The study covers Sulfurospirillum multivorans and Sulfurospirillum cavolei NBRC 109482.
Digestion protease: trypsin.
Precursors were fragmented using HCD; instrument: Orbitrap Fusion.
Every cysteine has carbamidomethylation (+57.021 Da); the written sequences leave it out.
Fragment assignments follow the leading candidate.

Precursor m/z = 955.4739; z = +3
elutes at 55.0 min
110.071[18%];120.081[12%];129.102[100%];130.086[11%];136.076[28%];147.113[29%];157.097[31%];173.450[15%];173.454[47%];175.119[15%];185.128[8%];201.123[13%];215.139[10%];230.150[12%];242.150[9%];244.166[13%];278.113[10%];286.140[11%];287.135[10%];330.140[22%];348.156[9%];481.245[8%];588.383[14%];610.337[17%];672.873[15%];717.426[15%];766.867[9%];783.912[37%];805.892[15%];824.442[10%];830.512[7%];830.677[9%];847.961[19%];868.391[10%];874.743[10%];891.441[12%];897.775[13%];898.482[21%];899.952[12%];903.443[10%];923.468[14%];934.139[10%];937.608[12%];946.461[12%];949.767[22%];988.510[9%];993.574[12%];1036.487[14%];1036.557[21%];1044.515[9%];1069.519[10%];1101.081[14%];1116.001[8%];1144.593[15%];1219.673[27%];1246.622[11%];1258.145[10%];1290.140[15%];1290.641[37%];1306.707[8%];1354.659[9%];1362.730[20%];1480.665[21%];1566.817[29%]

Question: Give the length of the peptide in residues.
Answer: A total of 25 residues.

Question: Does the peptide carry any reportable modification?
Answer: Yes, the following: oxidation on M6.

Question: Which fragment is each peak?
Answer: a2+ (129.102); y1-NH3+ (130.086); imm(Y) (136.076); y1+ (147.113); b2+ (157.097); IT internal (215.139); TK internal (230.150); b3+ (286.140); PYS internal (348.156); y5+ (588.383); y10++ (610.337); y6+ (717.426); y13++ (783.912); y7+ (830.512); y14++ (847.961); y15++ (898.482); y23+++ (903.443); prec-CH4SO+++ (934.139); y8+ (993.574); y17++ (1036.557); y18++ (1101.081); y19++ (1144.593); y10+ (1219.673); y21++ (1246.622); y22-CH4SO++ (1258.145); y22++ (1290.140); y22++ isotope (1290.641); y11+ (1306.707); y23++ (1354.659); y13+ (1566.817)

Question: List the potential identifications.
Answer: GVESGM(ox)SEYITKPYSPEYLESVVRK [high]